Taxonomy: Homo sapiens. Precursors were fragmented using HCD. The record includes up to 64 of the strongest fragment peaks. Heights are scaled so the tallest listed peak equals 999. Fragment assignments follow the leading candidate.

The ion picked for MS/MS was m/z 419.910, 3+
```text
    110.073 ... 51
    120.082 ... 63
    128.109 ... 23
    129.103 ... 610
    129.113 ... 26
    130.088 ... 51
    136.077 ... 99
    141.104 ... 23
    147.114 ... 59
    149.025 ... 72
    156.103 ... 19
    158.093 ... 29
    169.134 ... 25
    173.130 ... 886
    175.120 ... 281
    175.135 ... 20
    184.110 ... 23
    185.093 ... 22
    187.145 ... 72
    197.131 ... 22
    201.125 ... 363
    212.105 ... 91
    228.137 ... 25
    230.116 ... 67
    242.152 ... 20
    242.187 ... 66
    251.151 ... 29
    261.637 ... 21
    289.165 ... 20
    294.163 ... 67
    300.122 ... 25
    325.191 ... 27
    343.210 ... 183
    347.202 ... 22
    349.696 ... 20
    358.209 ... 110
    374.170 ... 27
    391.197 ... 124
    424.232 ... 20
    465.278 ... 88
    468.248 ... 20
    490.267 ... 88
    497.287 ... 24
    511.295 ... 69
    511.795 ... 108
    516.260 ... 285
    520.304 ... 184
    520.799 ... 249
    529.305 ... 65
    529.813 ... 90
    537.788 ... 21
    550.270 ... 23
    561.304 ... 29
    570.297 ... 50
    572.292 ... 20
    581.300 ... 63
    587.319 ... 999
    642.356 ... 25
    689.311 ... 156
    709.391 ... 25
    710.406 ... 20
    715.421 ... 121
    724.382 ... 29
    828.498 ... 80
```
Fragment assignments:
m/z 175.12: y_1 +R
m/z 391.20: y_3 +TD
m/z 490.27: y_4 +V
m/z 587.32: y_5 +P
m/z 294.16: y_5^2
m/z 715.42: y_6 +K
m/z 358.21: y_6^2
m/z 828.50: y_7 +L
m/z 465.28: y_8^2 +T
m/z 529.31: y_9^2 +Q
m/z 201.13: b_2 +SL
m/z 158.09: y_1-17
m/z 374.17: y_3-17
m/z 570.30: y_5-17
m/z 349.70: y_6-17^2
m/z 520.30: y_9-18^2
m/z 520.80: y_9-17^2
m/z 173.13: a_2
m/z 169.13: PV-28 internal
m/z 197.13: PV internal
m/z 212.11: QT-18 internal
m/z 230.12: QT internal
m/z 242.15: LQ internal
m/z 242.19: LK internal
Candidate: SLQTLKPVTDR
Estimated confidence: good
Mods: none
Formula: C54H96N16O18
Theoretical neutral mass: 1256.7089 Da
Share of listed intensity explained: 61%
Bond coverage: 8 of 10
Precursor neutral mass: 1256.708 Da
Order not fixed by the main ion series: S1-L2, T9-D10